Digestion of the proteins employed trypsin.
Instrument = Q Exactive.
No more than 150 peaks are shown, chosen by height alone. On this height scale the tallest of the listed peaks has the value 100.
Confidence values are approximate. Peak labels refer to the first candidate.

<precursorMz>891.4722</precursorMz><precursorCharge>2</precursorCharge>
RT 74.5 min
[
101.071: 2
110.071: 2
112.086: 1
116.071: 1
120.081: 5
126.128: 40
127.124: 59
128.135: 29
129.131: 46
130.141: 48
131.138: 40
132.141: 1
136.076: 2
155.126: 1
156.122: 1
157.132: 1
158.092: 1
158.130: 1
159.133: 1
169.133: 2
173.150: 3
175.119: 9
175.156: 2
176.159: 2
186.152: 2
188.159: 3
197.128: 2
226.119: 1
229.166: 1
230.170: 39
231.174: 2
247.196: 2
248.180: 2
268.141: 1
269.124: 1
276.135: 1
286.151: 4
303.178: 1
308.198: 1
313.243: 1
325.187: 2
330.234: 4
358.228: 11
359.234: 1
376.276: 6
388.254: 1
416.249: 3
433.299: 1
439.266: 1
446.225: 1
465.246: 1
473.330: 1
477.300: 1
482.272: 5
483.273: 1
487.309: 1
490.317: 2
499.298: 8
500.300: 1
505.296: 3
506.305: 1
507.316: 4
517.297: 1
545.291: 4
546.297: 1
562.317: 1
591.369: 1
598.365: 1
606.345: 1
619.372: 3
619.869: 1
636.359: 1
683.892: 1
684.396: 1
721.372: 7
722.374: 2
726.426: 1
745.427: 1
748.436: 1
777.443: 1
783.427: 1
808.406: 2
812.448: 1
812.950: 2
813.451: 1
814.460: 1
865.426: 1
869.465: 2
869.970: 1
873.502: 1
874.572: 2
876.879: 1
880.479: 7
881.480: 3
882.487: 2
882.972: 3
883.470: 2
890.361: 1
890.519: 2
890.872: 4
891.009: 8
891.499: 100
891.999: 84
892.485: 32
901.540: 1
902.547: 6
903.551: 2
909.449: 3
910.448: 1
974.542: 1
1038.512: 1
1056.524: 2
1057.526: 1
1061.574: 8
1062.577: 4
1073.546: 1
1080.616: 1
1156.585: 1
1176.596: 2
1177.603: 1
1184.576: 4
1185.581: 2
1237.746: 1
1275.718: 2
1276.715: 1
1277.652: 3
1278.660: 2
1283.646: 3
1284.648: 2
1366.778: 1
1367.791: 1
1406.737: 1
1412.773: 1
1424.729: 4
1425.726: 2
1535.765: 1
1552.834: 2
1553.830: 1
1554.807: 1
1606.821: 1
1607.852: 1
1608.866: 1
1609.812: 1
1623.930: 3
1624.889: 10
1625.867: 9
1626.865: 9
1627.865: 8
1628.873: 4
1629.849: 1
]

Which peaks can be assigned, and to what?
y1 at 175.119; y2 at 303.178; y4 at 499.298; y5 at 598.365; y6 at 726.426; y7 at 873.502; y8 at 974.542; y9 at 1061.574; y10 at 1176.596; y11 at 1277.652; y12 at 1424.729; b1 at 358.228; b2 at 505.296; b3 at 606.345; b4 at 721.372; b5 at 808.406; b6 at 909.449; b7 at 1056.524; b8 at 1184.576; b9 at 1283.646; y1-NH3 at 158.092; y2-NH3 at 286.151; y4-NH3 at 482.272; b7-H2O at 1038.512; a1 at 330.234; a2 at 477.300; a8 at 1156.585; int(QVP) at 325.187; immonium Q at 101.071; immonium R-NH3 at 112.086; immonium F at 120.081; cleaved tag at 230.170; reporter at 126.128; reporter at 127.124; reporter at 128.135; reporter at 129.131; reporter at 130.141; reporter at 131.138; reporter 13C at 132.141; cleaved tag 13C at 231.174; b1 13C at 359.234; y4-NH3 13C at 483.273; y4 13C at 500.300; b4 13C at 722.374; b6 13C at 910.448; b7 13C at 1057.526; y9 13C at 1062.577; y10 13C at 1177.603; b8 13C at 1185.581; y11 13C at 1278.660; b9 13C at 1284.648; y12 13C at 1425.726

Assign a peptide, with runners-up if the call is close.
1. (+229.16)-QFTDSTFQVPVQR (confidence 99%)
Probable co-eluting peptide: (+229.16)-WEK(+229.16)PFEMK(+229.16) [z=2] - y1 at 376.276; y2 at 507.316; b2 at 545.291; y3 at 636.359; y4 at 783.427; y5 at 880.479; b3 at 902.547; b6 at 1275.718; y7 at 1366.778